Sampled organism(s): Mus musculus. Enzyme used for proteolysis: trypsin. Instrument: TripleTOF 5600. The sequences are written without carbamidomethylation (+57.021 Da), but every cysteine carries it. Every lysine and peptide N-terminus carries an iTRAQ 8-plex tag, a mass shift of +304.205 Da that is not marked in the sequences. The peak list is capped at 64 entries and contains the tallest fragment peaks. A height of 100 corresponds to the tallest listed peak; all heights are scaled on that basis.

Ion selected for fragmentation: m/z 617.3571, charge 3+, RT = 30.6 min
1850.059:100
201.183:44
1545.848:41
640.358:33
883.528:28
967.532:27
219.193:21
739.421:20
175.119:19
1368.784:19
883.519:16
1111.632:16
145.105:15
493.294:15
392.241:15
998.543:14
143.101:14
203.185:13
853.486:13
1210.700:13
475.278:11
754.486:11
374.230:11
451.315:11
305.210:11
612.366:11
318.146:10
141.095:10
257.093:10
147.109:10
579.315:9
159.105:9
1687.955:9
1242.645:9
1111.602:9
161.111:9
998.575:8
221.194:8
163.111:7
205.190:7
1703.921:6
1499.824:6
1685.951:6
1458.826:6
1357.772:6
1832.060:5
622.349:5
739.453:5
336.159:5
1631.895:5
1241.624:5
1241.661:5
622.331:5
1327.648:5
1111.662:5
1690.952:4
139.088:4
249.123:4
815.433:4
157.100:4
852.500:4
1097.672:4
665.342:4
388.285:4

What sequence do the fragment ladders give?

The 3+ precursor ion, m/z 617.3571, has neutral mass 1849.049 Da.

The y series is read from the C-terminus and starts from water plus a proton (19.018):
y1 175.119: +156.101 = R
y3 754.486: +579.367 = a gap consistent with F + K(+304.21)
y4 883.528: +129.042 = E
y5 998.543: +115.015 = D
y6 1111.632: +113.089 = L/I
y7 1210.700: +99.068 = V
y8 1357.772: +147.072 = F
y9 1458.826: +101.054 = T
Delta (MH+ - last y): 391.23 = S with the terminal +304.21

b ions, from the N-terminus, starting at a proton (1.007):
b1 392.241: +391.234 = S with the terminal +304.21
b2 493.294: +101.053 = T
b3 640.358: +147.064 = F
b4 739.421: +99.063 = V
b5 852.500: +113.079 = L/I
b6 967.532: +115.032 = D

Combined: STFVLDE(579.367 Da)R. These steps give only the mass of each gap. L stands for leucine or isoleucine, which have the same mass.

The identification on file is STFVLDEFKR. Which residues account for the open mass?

Gap 579.367 -> FK(itraq8) (579.369)
Its calculated mass is 1849.056 Da, and the precursor gives 1849.049.

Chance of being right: 0.99
Peak annotations:
175.119 y1+
305.210 intact tag
392.241 b1+
475.278 b2-H2O+
493.294 b2+
612.366 a3+
622.349 b3-H2O+
640.358 b3+
739.421 b4+
754.486 y3+
852.500 b5+
883.528 y4+
967.532 b6+
998.543 y5+
1111.632 y6+
1210.700 y7+
1357.772 y8+
1458.826 y9+
1850.059 p+